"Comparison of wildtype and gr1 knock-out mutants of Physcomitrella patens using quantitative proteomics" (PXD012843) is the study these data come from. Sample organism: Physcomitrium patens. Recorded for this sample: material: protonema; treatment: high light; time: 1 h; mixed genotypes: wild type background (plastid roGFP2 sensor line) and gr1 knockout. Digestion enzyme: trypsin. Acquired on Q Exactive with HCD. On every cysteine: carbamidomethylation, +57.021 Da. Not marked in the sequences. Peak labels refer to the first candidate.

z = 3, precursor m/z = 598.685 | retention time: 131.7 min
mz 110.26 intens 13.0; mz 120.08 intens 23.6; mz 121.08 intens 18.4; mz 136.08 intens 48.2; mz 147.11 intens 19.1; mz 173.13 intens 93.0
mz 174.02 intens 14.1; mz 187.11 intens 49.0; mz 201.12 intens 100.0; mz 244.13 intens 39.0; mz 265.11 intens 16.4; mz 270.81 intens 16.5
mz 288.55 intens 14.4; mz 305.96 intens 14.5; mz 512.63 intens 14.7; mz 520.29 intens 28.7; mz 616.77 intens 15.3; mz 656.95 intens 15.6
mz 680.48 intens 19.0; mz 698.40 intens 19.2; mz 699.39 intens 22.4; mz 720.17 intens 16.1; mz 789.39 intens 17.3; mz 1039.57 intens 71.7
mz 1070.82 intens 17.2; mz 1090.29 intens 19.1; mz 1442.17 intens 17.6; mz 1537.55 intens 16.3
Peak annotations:
147.11	y1
173.13	a2
201.12	b2
244.13	int(TAA)
520.29	y10^2
698.40	y14^2
1039.57	y10
ID: SLVVTAALPDGKPIGEVK, uncertain